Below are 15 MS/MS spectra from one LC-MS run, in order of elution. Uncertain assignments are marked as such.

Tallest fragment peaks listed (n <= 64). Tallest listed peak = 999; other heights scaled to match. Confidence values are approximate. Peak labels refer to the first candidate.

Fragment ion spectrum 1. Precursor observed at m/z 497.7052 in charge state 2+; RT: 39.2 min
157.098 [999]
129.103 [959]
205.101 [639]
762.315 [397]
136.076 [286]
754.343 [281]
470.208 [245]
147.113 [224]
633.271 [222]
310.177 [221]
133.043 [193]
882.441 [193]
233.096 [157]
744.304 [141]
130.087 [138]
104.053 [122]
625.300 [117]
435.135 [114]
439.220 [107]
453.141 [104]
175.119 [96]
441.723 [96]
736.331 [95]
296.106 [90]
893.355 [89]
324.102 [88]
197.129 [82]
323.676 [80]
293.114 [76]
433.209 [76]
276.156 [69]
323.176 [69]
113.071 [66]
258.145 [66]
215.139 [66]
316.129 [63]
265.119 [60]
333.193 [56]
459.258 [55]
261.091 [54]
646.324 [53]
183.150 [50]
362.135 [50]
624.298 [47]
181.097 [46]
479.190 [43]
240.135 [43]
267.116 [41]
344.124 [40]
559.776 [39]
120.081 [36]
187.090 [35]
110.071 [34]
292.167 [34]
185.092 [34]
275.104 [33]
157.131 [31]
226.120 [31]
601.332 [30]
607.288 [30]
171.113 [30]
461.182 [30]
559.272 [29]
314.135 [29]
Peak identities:
y1 +K	147.113
y2 +Y	310.177
y3 +C(+57.02)	470.208
y4 +Y	633.271
y5 +E	762.315
y6 +M	893.355
b2 +TM	233.096
b3 +E	362.135
y1-H2O	129.103
y1-NH3	130.087
y2-H2O	292.167
y5-H2O	744.304
b3-H2O	344.124
a2	205.101
Imm-M	104.053
Imm-C(cam)	133.043
Imm-Y	136.076
Possible peptides:
  TMEYC(+57.02)YK (99%)
Elemental formula: C43H63N9O14S2
Intensity explained: 50%

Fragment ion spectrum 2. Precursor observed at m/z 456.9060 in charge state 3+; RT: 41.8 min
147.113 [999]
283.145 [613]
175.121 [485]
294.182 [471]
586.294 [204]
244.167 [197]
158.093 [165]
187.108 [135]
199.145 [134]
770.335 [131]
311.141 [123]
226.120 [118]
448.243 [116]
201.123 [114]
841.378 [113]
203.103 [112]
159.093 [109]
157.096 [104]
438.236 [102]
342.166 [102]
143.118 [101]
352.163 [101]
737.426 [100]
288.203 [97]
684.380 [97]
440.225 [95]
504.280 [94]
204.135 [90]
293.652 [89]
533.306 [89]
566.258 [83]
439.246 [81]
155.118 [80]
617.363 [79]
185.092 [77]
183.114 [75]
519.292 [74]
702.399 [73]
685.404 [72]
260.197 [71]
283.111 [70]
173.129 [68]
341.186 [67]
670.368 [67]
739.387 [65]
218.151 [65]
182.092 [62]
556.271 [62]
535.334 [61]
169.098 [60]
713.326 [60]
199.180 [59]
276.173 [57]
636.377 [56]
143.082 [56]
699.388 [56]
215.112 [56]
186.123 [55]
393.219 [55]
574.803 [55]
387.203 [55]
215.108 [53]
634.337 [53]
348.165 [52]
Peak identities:
y1 +K	147.113
y2 +I	260.197
y4 +FQ	535.334
y5 +T	636.377
y6 +T	737.426
y8^2+ +DK(+57.02)	519.292
y10^2+ +TE	634.337
b2 +TT	203.103
y3-NH3^2+	186.123
y9-H2O^2+	574.803
b2-H2O	185.092
Possible peptides:
  TTEDK(+57.02)TTFQIK (65%)
  TTED(+57.02)KTTFQIK (5%)
These differ only in where the modification sits.

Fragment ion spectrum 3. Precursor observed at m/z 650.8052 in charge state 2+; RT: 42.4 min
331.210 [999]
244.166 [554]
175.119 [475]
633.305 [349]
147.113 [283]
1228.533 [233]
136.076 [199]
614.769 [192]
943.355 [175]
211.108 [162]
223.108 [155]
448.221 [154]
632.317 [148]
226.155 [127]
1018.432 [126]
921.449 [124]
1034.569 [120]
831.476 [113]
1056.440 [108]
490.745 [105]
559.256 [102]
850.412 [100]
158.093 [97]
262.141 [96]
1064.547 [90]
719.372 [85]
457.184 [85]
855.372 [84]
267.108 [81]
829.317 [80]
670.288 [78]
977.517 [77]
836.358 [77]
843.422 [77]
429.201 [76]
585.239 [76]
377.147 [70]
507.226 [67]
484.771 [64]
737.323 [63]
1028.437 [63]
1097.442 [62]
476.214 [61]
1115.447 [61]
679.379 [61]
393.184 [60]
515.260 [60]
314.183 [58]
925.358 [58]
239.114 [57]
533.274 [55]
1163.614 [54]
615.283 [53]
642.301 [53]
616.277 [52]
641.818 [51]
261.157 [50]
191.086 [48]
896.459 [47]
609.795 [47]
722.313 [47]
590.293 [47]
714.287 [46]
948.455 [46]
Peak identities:
y1 +K	147.113
y2 +P	244.166
y7	843.422
y8^2+ +H	490.745
b4	457.184
b5 +Q	585.239
b6 +E	714.287
b7 +D	829.317
b8 +N	943.355
b9 +L	1056.440
y2-H2O	226.155
Possible peptides:
  DGFHQEDNLPK selected as M+1 (99%)
Elemental formula: C56H82N16O20
Intensity explained: 22%

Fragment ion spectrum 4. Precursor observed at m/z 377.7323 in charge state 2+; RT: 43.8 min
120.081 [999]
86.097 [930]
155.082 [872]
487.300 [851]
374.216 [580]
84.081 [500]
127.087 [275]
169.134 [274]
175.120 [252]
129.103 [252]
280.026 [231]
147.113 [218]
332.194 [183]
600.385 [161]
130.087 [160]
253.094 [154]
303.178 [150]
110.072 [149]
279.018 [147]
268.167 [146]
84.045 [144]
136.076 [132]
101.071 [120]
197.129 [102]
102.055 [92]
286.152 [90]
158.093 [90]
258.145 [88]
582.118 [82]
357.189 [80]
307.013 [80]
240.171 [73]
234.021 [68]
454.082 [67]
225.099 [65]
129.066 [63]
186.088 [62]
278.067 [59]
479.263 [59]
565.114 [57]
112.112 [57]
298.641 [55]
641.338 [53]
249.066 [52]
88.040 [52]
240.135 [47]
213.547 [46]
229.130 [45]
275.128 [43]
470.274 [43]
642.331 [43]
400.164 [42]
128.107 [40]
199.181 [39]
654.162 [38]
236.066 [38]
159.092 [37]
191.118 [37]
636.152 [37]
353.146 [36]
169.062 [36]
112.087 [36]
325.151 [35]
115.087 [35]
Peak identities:
y1 +R	175.120
y3 +GA	303.178
y4 +A	374.216
y5 +I	487.300
y6 +I	600.385
b2 +(+26.02)-AG	155.082
b3 +I	268.167
y1-NH3	158.093
y2-NH3	229.130
y3-NH3	286.152
y4-NH3	357.189
y5-NH3	470.274
a2	127.087
a3	240.171
int. AG-CO	101.071
int. AG	129.066
Imm-L/I	86.097
Imm-R-NH3	112.087
Possible peptides:
  (+26.02)-AGIIAGAR (85%)
Intensity explained: 48%

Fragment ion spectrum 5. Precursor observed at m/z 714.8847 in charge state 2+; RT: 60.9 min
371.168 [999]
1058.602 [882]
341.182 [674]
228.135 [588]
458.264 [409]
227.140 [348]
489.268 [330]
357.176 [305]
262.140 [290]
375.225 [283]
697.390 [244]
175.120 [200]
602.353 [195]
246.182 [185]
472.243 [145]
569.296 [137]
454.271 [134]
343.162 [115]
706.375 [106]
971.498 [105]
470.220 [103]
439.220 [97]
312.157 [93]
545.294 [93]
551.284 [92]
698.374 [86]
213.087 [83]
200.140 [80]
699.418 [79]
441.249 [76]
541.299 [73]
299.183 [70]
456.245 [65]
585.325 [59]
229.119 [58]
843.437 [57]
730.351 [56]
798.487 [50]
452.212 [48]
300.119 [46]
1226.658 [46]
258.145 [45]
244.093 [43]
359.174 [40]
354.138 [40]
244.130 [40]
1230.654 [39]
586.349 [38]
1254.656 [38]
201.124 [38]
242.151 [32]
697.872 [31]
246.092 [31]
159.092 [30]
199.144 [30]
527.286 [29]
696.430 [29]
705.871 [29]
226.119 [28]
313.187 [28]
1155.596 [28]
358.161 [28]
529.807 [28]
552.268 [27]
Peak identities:
y1 +R	175.120
y6	699.418
y7 +V	798.487
y9 +PY	1058.602
y9^2+	529.807
y11 +GD	1230.654
b3 +(+42.01)-RGD	371.168
b6 +PYV	730.351
b7 +I	843.437
b8 +Q	971.498
b10 +PS	1155.596
b11 +V	1254.656
y4-NH3	441.249
b3-NH3	354.138
a11	1226.658
prec-NH3^2+	706.375
Possible peptides:
  (+42.01)-RGDPYVIQPSVR (85%)
Elemental formula: C63H101N19O19
Intensity explained: 32%

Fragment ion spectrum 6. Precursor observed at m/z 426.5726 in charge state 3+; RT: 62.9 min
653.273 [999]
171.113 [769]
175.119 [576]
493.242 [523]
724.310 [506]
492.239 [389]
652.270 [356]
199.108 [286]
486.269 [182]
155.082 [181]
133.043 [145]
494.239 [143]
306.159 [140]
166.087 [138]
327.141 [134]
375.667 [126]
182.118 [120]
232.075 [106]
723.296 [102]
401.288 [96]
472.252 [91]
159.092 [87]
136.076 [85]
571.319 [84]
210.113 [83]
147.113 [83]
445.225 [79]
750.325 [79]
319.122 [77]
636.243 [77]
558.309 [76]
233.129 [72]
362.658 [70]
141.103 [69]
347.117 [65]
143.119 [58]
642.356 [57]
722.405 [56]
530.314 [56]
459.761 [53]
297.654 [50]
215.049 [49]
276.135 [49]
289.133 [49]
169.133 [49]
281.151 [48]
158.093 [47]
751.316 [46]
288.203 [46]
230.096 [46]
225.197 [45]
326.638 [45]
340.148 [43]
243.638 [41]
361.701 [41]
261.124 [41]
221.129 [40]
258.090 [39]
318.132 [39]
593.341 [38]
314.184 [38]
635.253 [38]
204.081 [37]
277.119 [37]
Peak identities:
y1 +R	175.119
y4 +PVD	486.269
y4^2+	243.638
y6 +HV	722.405
y6^2+	361.701
y8^2+ +PV	459.761
y1-NH3	158.093
a2	169.133
Imm-Y	136.076
Possible peptides:
  VPYPVHVPVDR (30%)

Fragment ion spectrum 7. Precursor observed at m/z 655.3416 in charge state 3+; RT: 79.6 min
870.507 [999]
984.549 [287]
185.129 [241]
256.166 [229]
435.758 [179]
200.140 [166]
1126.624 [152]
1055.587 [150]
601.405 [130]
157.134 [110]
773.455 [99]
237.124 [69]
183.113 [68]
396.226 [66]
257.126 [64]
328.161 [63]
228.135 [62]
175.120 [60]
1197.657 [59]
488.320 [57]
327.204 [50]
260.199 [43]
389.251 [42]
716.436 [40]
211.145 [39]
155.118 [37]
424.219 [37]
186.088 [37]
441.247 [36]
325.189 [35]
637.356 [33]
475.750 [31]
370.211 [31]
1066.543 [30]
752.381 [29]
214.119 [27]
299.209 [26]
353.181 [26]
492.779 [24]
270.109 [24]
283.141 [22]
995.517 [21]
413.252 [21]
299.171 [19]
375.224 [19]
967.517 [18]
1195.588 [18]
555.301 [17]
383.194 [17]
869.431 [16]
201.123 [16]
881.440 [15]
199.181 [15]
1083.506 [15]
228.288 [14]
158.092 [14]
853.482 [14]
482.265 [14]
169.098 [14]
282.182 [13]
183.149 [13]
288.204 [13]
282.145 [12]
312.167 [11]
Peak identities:
y2 +IK	260.199
y3 +D	375.224
y5 +YV	637.356
y6 +N(+0.98)	752.381
y7 +E	881.440
y10 +SNL	1195.588
b2 +NI	228.135
b10-NH3	1066.543
a2	200.140
Possible peptides:
  NILNADKSNLEN(+0.98)YVDIK (80%)

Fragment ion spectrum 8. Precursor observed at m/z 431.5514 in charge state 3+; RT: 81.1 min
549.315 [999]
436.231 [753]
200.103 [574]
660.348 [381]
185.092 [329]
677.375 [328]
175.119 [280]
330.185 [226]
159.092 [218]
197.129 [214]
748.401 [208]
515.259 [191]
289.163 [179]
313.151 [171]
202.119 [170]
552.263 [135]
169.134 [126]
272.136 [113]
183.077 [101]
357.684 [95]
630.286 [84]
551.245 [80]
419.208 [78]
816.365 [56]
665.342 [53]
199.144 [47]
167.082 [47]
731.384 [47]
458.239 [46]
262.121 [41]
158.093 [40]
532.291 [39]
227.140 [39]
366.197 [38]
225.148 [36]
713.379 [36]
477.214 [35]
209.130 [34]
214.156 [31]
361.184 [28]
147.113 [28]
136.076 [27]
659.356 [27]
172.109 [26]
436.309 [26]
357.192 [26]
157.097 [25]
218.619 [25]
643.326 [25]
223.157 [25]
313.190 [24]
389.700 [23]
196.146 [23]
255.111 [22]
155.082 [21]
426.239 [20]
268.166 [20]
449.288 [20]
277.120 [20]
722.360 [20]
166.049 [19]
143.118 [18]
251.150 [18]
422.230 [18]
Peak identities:
y1 +R	175.119
y3 +AD	361.184
y4 +P	458.239
y5 +G	515.259
y6 +D	630.286
y7 +W	816.365
y8^2+ +H	477.214
b2 +(+26.02)-IS	227.140
b6^2+	389.700
y1-NH3	158.093
y2-H2O	272.136
b2-H2O	209.130
a2	199.144
Imm-W	159.092
Possible peptides:
  (+26.02)-ISIHWDGPADR (85%)
Intensity explained: 17%

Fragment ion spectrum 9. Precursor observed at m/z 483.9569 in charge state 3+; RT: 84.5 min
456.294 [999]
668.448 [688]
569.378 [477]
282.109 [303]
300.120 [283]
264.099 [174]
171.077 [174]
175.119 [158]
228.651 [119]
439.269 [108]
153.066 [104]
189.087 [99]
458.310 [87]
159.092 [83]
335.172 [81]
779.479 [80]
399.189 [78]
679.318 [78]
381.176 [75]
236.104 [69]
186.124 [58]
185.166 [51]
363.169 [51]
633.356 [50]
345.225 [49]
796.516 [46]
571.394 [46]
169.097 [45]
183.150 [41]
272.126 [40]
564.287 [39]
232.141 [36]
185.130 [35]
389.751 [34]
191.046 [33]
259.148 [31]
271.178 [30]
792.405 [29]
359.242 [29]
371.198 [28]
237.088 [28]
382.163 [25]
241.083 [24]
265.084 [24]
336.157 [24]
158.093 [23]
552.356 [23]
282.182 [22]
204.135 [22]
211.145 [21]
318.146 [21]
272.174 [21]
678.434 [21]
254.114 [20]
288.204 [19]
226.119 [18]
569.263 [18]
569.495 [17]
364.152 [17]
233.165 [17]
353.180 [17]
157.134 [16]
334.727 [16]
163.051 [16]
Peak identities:
y1 +R	175.119
y2 +G	232.141
y3 +I	345.225
y4 +I	458.310
y5 +I	571.394
y6 +P	668.448
y6^2+	334.727
y1-NH3	158.093
a2	185.166
Imm-W	159.092
Possible peptides:
  LVT(-18.01)GWDKPIIIGR (60%)
  LVTGWD(-18.01)KPIIIGR (25%)
These differ only in where the modification sits.

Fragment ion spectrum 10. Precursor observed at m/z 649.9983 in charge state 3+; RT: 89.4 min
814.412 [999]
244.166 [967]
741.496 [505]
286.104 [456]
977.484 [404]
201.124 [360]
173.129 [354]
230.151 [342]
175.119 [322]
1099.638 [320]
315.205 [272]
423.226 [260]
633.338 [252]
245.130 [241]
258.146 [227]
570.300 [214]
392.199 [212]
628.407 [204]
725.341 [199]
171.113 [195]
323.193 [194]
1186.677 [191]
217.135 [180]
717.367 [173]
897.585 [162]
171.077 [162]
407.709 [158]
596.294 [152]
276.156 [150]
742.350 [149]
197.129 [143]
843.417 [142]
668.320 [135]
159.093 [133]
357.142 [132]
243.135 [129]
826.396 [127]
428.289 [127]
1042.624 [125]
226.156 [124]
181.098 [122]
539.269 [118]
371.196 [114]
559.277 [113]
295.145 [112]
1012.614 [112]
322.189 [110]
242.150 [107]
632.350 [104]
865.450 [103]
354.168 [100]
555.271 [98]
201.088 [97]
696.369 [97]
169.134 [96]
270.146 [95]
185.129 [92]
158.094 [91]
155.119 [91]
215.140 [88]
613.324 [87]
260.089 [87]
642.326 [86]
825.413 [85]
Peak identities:
y2 +EK	276.156
y3 +F	423.226
y4 +F	570.300
y5 +F	717.367
y6 +P	814.412
y6^2+	407.709
y7 +Y	977.484
b1 +(+42.01)-K	171.113
b2 +A	242.150
b3 +E	371.196
b5 +LE	613.324
b6 +E	742.350
b7 +T	843.417
y2-H2O	258.146
b3-NH3	354.168
b5-NH3	596.294
b6-NH3	725.341
b7-H2O	825.413
b7-NH3	826.396
b9-NH3^2+	559.277
int. PFF	392.199
int. PFFF	539.269
Possible peptides:
  (+42.01)-KAELEETKYPFFFEK (90%)
Elemental formula: C94H134N18O27
Intensity explained: 35%

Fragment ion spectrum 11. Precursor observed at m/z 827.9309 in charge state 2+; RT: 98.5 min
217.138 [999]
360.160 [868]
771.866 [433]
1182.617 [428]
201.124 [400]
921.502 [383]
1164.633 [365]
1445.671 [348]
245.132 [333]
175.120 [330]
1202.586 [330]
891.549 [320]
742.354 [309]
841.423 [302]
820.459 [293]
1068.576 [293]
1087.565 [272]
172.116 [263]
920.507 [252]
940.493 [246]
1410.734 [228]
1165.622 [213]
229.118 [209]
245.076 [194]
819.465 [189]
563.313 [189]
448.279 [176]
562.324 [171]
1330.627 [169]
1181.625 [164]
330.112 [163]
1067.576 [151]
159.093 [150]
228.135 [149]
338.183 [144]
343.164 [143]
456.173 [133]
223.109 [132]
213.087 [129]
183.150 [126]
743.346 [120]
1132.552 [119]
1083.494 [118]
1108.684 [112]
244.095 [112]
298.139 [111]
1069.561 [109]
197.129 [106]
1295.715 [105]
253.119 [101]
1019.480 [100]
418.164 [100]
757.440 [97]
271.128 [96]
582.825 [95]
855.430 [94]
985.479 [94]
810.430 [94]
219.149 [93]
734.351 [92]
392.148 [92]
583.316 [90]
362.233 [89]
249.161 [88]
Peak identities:
y4	448.279
y5 +N	562.324
y8 +GTV	819.465
y9 +T	920.507
y10 +F	1067.576
y11 +N	1181.625
b2 +MI	245.132
b3 +D	360.160
b6 +INF	734.351
a2	217.138
int. DIN	343.164
y10 13C	1068.576
Possible peptides:
  MIDINFTGTVNSTLK selected as M+1 (98%)
Elemental formula: C72H120N18O24S
Intensity explained: 28%

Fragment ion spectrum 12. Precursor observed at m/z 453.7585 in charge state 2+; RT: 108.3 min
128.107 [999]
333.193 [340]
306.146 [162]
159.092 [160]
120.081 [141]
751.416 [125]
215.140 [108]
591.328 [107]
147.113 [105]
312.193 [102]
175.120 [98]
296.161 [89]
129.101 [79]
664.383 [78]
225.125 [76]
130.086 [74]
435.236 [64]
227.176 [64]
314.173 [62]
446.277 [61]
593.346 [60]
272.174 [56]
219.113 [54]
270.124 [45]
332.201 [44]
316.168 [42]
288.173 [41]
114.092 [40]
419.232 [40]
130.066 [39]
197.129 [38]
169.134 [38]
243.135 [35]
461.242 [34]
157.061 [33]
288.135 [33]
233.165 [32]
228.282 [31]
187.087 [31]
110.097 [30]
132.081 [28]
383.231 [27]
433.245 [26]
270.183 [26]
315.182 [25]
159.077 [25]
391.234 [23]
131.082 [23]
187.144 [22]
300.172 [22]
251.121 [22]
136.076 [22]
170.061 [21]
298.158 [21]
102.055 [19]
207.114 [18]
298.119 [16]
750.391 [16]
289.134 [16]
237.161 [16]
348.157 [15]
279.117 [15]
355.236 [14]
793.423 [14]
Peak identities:
y1 +K	147.113
y2 +W	333.193
y3 +I	446.277
y4 +F	593.346
y5 +A	664.383
y6 +S	751.416
b2 +(+42.01)-LS	243.135
b3 +A	314.173
b4 +F	461.242
y1-NH3	130.086
y2-H2O	315.182
y2-NH3	316.168
b2-H2O	225.125
b3-H2O	296.161
a1	128.107
a2	215.140
a4	433.245
int. SA-CO	131.082
int. SA	159.077
int. AF	219.113
int. SAF-H2O	288.135
int. IW	300.172
int. SAF	306.146
int. AFI	332.201
int. SAFI	419.232
Imm-F	120.081
Imm-W	159.092
Possible peptides:
  (+42.01)-LSAFIWK (90%)
Elemental formula: C46H67N9O10
Intensity explained: 69%

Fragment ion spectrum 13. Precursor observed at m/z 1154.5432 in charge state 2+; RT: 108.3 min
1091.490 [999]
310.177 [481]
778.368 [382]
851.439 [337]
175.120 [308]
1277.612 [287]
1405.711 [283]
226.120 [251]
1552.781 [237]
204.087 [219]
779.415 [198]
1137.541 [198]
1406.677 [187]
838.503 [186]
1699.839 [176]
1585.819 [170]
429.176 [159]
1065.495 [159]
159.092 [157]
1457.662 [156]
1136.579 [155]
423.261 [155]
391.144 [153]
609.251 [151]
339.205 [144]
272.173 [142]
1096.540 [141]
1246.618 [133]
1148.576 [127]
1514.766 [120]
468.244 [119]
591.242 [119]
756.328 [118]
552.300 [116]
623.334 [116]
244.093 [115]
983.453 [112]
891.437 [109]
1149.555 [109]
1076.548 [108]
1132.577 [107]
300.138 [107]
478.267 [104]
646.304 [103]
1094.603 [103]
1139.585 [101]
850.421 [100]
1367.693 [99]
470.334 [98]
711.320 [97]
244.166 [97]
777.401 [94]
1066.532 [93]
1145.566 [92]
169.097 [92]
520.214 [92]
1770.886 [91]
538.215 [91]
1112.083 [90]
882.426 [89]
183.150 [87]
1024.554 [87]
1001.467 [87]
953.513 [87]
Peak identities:
y2 +YK	310.177
y3 +I	423.261
y4 +E	552.300
y5 +A	623.334
y7 +PM	851.439
y10 +D(-18.01)SL	1148.576
y11 +E	1277.612
y12 +K	1405.711
y13 +F	1552.781
y14 +F	1699.839
y14^2+	850.421
y15 +A	1770.886
b4	391.144
b5 +F	538.215
b6 +A	609.251
b7 +F	756.328
b13	1457.662
b5-H2O	520.214
b6-H2O	591.242
int. PMA	300.138
Possible peptides:
  SSTDFAFFKED(-18.01)SLPMAEIYK (55%)
  SSTDFAFFKEDS(-18.01)LPMAEIYK (25%)
  SSTDFAFFKE(-18.01)DSLPMAEIYK (5%)
These differ only in where the modification sits.

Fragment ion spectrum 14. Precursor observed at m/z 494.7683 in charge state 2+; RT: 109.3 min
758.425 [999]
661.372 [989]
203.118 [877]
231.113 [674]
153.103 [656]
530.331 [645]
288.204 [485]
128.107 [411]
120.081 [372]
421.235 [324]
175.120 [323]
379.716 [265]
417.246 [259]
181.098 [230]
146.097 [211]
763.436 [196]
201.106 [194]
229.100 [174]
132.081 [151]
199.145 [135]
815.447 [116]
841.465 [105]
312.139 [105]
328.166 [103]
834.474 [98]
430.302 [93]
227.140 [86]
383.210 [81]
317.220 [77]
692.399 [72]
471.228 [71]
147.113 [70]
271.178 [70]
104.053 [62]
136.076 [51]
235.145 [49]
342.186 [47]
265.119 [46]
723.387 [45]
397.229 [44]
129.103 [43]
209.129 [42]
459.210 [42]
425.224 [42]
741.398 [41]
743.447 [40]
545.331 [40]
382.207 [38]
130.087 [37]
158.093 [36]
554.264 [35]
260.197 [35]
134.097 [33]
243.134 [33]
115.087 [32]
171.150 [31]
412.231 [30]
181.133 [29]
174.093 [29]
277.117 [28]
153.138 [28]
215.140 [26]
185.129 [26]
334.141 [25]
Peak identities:
y1 +R	175.120
y2 +I	288.204
y3 +E	417.246
y4 +I	530.331
y5 +M	661.372
y6 +P	758.425
y6^2+	379.716
y7 +G	815.447
b1 +(+26.02)-F	174.093
b2 +G	231.113
b3 +P	328.166
b4 +M	459.210
y1-NH3	158.093
y2-NH3	271.178
y6-NH3	741.398
a1	146.097
a2	203.118
int. PM-CO	201.106
int. IE-CO	215.140
int. PM	229.100
int. IE	243.134
int. PMI	342.186
int. PMIE	471.228
Imm-M	104.053
Imm-F	120.081
Possible peptides:
  (+26.02)-FGPMIEIR (85%)
Intensity explained: 66%

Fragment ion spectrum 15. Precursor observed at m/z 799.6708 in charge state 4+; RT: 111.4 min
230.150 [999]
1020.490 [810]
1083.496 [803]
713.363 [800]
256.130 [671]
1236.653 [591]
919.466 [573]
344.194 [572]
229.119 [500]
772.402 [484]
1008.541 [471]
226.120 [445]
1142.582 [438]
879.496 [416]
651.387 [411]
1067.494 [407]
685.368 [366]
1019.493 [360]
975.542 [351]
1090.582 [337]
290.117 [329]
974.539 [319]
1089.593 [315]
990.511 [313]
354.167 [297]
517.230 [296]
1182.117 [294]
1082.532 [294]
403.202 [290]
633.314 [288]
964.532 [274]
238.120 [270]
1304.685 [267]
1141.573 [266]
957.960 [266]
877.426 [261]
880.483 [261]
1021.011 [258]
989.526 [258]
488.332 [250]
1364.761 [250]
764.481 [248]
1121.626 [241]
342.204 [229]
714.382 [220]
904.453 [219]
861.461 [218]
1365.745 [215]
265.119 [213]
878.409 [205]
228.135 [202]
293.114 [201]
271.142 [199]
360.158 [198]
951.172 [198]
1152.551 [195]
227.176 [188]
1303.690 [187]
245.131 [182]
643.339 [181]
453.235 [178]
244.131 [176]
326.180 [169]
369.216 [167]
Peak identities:
y5	651.387
y6 +L	764.481
y7 +D	879.496
y8 +E	1008.541
y9 +I	1121.626
y10 +D	1236.653
y11 +K	1364.761
y19^2+	1182.117
y21^2+ +DK	1303.690
b2 +TK	230.150
b3 +N	344.194
b19^3+	772.402
b3-H2O	326.180
int. PFD	360.158
Possible peptides:
  TKNPFDKPLLYADYYKDIEDLYTVIR selected as M+2 (90%)
Elemental formula: C150H225N33O44
Intensity explained: 26%

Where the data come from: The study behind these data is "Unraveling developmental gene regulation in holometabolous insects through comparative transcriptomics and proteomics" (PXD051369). Material from Bombyx mori was analysed. Proteolysis was carried out with trypsin. Data were collected with HCD fragmentation on Orbitrap Exploris 480.